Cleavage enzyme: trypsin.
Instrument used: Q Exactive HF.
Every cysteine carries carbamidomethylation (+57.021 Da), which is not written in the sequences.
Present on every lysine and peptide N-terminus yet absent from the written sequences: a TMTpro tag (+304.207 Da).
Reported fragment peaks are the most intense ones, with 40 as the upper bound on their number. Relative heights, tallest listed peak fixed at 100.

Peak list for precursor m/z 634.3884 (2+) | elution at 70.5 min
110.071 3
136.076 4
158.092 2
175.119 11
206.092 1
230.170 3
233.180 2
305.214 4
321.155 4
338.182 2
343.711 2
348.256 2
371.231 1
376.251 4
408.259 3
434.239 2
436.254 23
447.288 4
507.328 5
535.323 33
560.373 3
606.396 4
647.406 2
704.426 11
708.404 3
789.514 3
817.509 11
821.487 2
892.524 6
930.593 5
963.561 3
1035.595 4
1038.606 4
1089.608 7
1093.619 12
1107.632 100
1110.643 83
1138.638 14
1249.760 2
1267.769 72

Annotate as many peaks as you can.
1267.77: precursor+, 817.51: b6+, 704.43: b5+, 175.12: y1+, 892.52: y8+, 930.59: b7+, 136.08: Imm-Y, 305.21: whole tag, 321.16: y2-NH3+, 376.25: b1+, 447.29: b2+, 560.37: b3+, 708.40: y6+, 789.51: a6+, 821.49: y7+, 158.09: y1-NH3+, 338.18: y2+, 434.24: y3-NH3+, 647.41: b4+, 348.26: a1+

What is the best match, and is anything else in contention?
- AALSGLLYR [near certain, 99%]